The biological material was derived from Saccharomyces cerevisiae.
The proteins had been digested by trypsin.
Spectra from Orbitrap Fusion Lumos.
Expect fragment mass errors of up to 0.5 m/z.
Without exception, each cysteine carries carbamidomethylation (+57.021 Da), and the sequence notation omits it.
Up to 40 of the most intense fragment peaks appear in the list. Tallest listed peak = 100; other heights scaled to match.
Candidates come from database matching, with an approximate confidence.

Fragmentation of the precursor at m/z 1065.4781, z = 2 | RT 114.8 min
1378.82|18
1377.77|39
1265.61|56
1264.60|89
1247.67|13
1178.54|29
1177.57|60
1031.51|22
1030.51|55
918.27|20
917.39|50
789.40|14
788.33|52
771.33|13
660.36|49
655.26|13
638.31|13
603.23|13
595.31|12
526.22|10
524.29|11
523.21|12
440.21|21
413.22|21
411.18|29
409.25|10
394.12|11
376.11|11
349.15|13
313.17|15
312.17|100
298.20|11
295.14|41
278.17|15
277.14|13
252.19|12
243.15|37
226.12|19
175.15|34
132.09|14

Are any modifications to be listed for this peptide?
Yes, the peptide has phosphorylation on S3.

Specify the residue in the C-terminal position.
It is arginine (R).

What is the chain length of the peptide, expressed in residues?
The peptide has 17 residues.

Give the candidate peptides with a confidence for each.
NQS[Phospho]VEDLSFLEQGYQHR
Probability: 0.99
Runners-up: none

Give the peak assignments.
175.15 (y1), 440.21 (y3), 603.23 (y4), 660.36 (y5), 788.33 (y6), 917.39 (y7), 1030.51 (y8), 1177.57 (y9), 1264.60 (y10), 1377.77 (y11), 243.15 (b2), 638.31 (b5), 295.14 (y2-NH3), 771.33 (y6-NH3), 1247.67 (y10-NH3), 226.12 (b2-NH3), 411.18 (b4-H3PO4), 655.26 (b6-H3PO4), 312.17 (y2 or b3-H3PO4), 789.40 (y6 isotope), 918.27 (y7 isotope), 1031.51 (y8 isotope), 1178.54 (y9 isotope), 1265.61 (y10 isotope), 1378.82 (y11 isotope)

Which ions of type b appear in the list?
b2 and b5.

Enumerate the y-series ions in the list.
y1, y3, y4, y5, y6, y7, y8, y9, y10 and y11.

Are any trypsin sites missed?
Zero.